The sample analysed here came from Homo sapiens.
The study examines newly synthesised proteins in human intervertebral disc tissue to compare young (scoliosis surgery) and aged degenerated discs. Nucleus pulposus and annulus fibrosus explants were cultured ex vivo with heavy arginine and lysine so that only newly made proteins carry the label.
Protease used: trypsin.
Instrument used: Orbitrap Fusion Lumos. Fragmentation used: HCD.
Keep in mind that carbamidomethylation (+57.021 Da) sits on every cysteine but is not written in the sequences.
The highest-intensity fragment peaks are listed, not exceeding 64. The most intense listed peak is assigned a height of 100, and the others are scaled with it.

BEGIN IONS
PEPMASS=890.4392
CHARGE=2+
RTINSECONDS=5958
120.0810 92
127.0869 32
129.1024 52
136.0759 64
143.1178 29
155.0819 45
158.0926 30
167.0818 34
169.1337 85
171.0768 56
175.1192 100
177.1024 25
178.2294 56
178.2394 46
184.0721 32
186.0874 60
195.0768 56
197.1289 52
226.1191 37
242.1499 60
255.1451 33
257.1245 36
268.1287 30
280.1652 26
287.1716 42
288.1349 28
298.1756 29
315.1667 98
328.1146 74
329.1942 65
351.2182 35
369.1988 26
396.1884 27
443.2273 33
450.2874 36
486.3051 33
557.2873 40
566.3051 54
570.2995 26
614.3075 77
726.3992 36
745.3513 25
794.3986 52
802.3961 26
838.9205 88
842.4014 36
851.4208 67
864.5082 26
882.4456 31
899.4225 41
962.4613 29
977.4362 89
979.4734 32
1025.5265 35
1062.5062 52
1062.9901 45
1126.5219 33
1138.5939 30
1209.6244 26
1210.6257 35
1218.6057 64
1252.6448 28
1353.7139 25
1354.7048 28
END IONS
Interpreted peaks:
  351.2182 y3 +AEK(+4.03)
  450.2874 y4 +V
  726.3992 y6 +FE
  1025.5265 y9 +NNA
  1138.5939 y10 +L
  1252.6448 y11 +N
  1353.7139 y12 +T
  328.1146 b3 +DDP
  120.0810 immonium F
Ranking:
  DDPVTNLNNAFEVAEK(+4.03), 90%
Modifications: a SILAC label on K16
Chemical formula: C76H114[2H]4N20O29
Theoretical neutral mass: 1778.8625 Da
Explained intensity: 14%
Cleavages seen: 8 of 15
Protein: Alpha-actinin-4 (ACTN4, O43707)
Position in protein: 218-233
Protein's organism: Homo sapiens
Residues whose order the peaks leave open: D1-P3, N8-A10, F11-E12, A14-K16